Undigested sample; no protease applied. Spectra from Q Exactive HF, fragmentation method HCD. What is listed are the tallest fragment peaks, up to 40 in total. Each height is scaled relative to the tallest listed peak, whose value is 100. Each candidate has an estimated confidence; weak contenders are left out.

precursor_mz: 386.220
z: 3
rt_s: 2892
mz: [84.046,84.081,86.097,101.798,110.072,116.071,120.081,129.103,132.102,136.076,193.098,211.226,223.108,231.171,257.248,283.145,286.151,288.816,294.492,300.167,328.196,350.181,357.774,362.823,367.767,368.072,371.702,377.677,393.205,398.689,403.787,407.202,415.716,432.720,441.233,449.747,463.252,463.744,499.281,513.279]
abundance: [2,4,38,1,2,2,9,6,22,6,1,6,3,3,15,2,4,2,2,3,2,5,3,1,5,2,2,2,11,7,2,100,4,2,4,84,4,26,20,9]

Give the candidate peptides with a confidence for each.
REERQNIVL
Probability correct: 0.99

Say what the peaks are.
  132.10 y1 +L
  231.17 y2 +V
  286.15 b2 +RE
  350.18 b5(2+) +ERQ
  407.20 b6(2+) +N
  463.74 b7(2+) +I
  513.28 b8(2+) +V
  398.69 b6-NH3(2+)
  84.05 E-H2O immonium
  86.10 L/I immonium

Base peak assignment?
m/z 407.202 = b6(2+); the first 6 residues (REERQN), charge 2+.

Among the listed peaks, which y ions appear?
y1 and y2.

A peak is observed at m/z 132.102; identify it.
The peak at m/z 132.102 belongs to y1, i.e. the last residue (L), charge 1+.